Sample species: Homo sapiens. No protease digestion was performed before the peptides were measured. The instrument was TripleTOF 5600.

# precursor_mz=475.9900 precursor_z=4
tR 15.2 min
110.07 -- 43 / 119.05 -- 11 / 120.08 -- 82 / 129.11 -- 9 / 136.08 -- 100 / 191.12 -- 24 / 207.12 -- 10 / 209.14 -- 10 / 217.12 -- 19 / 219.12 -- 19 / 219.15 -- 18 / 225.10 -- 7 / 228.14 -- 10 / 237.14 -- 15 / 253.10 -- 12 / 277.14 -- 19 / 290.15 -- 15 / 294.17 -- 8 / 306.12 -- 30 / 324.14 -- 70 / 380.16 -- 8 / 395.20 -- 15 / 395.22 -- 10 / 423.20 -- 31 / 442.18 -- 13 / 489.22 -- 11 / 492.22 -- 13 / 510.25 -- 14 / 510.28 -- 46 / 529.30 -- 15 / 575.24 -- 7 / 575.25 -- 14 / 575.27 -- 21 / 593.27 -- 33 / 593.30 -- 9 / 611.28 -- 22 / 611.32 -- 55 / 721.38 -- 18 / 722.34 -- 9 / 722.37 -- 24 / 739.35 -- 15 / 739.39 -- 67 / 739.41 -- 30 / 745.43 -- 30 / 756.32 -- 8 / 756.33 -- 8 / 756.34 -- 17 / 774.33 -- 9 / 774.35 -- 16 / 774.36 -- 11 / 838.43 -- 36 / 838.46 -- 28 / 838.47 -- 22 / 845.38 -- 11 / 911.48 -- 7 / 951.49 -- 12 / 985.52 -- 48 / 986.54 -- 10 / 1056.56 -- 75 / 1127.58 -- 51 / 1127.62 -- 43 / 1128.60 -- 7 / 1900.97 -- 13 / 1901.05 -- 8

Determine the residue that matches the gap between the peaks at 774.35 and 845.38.
For a gap of 71.03, the match is alanine (A), with residue mass 71.04.

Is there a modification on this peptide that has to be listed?
No.

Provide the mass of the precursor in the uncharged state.
Evaluating 4 × (m/z − 1.00728) gives 1899.931 Da.

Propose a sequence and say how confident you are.
ADHVSTYAAFVQTHRPT
How sure: 99%
Other possibilities: nothing close

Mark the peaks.
136.08 → imm. Y
120.08 → imm. F
1056.56 → y9
324.14 → b3
739.39 → y6
611.32 → y5
985.52 → y8
510.28 → y4
1127.62 → y10
110.07 → imm. H
593.27 → b6-H2O
423.20 → b4
306.12 → b3-H2O
838.46 → y7
191.12 → AF-CO internal
722.37 → y6-NH3
611.28 → b6
217.12 → y2
219.12 → AF internal
721.38 → y6-H2O
756.34 → b14-NH3++
774.35 → b7
290.15 → AAF internal
395.20 → a4
237.14 → HV internal
492.22 → b5-H2O
253.10 → DH internal
845.38 → b8
209.14 → HV-CO internal
395.22 → THR internal
228.14 → VQ internal
294.17 → HR internal
756.33 → b7-H2O
225.10 → DH-CO internal

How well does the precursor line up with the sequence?
Calculation gives m/z 475.9880, hence an error of +4.3 ppm.